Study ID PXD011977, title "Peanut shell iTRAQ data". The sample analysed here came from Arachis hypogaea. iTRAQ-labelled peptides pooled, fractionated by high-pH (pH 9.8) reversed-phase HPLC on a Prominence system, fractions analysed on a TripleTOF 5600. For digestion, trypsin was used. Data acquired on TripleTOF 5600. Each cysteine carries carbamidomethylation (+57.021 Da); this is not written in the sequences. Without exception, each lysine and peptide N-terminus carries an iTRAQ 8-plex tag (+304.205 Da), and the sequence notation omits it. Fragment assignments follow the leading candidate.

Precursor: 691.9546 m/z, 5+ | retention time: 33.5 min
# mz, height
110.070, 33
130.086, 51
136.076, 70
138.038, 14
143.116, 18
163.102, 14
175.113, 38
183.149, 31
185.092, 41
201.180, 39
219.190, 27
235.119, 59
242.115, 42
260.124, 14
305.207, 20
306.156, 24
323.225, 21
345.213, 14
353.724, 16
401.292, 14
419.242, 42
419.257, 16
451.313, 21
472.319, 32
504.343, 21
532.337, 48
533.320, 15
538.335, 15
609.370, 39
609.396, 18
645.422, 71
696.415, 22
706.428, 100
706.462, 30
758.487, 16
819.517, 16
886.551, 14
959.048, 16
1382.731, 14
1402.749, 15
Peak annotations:
110.070 → Imm-H
136.076 → Imm-Y
175.113 → y1
305.207 → y5++
306.156 → PHA internal
345.213 → y6-NH3++
353.724 → y6++
401.292 → y3
419.242 → ALPH internal
472.319 → y4
609.396 → y5
706.428 → y6
758.487 → b5-H2O
819.517 → y7
1402.749 → y12
What it could be:
- TTGIVLDSGDGVSHTVPIYEGYALPHAILR, probability 60%
Neutral mass: 3454.737 Da